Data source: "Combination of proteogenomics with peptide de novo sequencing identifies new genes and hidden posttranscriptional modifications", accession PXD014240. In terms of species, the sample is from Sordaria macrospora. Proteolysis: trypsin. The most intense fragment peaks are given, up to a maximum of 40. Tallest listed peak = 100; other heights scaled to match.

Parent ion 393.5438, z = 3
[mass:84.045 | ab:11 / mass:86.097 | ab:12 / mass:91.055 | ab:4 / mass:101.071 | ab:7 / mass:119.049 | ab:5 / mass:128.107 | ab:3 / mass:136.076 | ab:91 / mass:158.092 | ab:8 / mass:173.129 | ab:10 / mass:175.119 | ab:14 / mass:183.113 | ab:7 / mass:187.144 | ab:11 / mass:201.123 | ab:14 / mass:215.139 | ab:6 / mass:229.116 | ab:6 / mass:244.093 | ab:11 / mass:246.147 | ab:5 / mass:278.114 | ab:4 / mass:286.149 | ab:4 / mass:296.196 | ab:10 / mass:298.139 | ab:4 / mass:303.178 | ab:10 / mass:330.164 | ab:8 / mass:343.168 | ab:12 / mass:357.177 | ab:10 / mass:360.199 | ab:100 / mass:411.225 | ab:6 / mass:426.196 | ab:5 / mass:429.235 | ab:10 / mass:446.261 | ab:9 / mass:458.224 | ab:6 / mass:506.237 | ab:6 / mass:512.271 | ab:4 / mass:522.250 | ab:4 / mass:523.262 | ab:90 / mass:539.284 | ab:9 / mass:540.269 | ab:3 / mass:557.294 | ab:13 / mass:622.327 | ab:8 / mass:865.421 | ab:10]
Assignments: 84.045 = immonium Q-NH3 | 86.097 = immonium L/I | 101.071 = immonium Q | 136.076 = immonium Y | 158.092 = y1-NH3 | 173.129 = a2 | 175.119 = y1 | 183.113 = b2-H2O | 187.144 = internal TL-CO | 201.123 = b2 | 215.139 = internal TL | 229.116 = internal LD | 244.093 = internal DQ | 278.114 = internal YGG | 286.149 = y3-NH3 | 296.196 = b3-H2O | 303.178 = y3 | 330.164 = internal TLD | 357.177 = internal LDQ | 360.199 = y4 | 411.225 = b4-H2O | 429.235 = b4 | 458.224 = internal TLDQ | 506.237 = y5-NH3 | 523.262 = y5 | 539.284 = b5-H2O | 557.294 = b5 | 622.327 = y6 | 865.421 = y8
Leading candidate: VTLDQVYGGAR (high, 99%)
Molecular formula: C51H83N15O17
Mass error: +0.4 ppm
Share of listed intensity explained: 90%
Backbone bonds with an ion: 8 of 10
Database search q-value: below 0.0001
From protein: Citrate synthase (SMACR_02401, A0A8S8ZFM5)
Location: 68-78
Precursor neutral mass: 1177.610 Da